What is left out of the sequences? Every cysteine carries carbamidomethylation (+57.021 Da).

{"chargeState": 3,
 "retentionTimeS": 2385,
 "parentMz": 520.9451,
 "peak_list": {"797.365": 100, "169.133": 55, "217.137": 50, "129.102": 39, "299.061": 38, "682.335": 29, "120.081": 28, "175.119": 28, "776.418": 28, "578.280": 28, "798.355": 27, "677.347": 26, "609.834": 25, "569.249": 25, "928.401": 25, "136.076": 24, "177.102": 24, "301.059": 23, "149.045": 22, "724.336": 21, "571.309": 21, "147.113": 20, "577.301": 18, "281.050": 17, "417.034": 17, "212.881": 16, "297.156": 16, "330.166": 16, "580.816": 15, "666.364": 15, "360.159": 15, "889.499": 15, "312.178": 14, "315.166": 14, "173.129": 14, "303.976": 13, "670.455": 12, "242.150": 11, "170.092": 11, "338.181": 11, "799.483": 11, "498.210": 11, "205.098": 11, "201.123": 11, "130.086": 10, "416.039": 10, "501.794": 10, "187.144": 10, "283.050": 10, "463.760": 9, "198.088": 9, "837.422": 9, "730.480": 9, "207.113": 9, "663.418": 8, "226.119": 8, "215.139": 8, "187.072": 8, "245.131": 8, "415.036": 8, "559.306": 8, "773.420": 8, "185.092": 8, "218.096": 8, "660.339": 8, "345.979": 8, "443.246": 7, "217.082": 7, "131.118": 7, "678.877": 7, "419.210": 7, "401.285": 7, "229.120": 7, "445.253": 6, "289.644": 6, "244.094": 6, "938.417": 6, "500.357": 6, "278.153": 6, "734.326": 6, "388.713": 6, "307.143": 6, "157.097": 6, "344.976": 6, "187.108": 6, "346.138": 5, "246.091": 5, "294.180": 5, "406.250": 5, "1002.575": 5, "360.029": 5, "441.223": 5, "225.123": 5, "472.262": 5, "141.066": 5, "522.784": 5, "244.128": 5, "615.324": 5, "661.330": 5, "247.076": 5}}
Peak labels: y1 (175.119); b2 (187.072); b3 (244.094); y4(2+) (289.644); y2 (312.178); y6(2+) (388.713); y3 (441.223); y7(2+) (445.253); y8(2+) (501.794); y9(2+) (559.306); y4 (578.280); y10(2+) (609.834); y5 (677.347); y12-18(2+) (678.877); y6 (776.418); y7 (889.499); y8 (1002.575)
Interpretation: AN(deam)GVTDLLVVHEHR
Probability correct: 98%
Mods: deamidation on N2
Chemical formula: C67H109N21O22
Calculated monoisotopic mass: 1559.8056 Da
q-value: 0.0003

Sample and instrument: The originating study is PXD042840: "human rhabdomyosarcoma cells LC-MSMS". This one is from Homo sapiens. Sample details: strain: RD cell line; EV-A71 strain H; material: cells; medium: DMEM with 2% FBS; treatment: EV-A71 infection + Pien Tze Huang; dose: 20 µg/mL Pien Tze Huang; MOI 0.01; time: 24 h. Peptides were produced with trypsin as the protease. Note that the data were acquired on Q Exactive HF with HCD fragmentation.